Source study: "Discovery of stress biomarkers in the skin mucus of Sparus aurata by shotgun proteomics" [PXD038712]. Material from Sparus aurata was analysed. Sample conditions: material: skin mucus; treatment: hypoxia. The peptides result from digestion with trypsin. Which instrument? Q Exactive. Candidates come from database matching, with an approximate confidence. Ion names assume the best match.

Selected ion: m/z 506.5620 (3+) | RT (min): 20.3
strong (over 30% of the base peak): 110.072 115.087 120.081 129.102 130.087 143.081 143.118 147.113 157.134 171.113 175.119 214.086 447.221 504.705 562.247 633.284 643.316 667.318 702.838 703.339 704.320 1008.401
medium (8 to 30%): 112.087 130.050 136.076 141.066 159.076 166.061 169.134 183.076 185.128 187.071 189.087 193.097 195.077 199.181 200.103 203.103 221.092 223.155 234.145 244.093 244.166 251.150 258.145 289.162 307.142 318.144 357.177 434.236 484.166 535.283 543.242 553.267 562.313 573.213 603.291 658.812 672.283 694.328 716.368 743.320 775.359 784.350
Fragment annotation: y1 147.113; y4 447.221; y5 562.247; y6 633.284; y7 704.320; y8 775.359; b2 171.113; b4 357.177; b6 543.242; b7 672.283; b8 743.320; y1-H2O 129.102; y1-NH3 130.087; y2-H2O 258.145; a2 143.118; internal ADG 244.093
Proposed peptides:
1) VAADGEEAAAADGNEK, 99%
Precursor error: +0.0 ppm
Share of listed intensity explained: 36%
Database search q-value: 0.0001
Taxon: Sparus aurata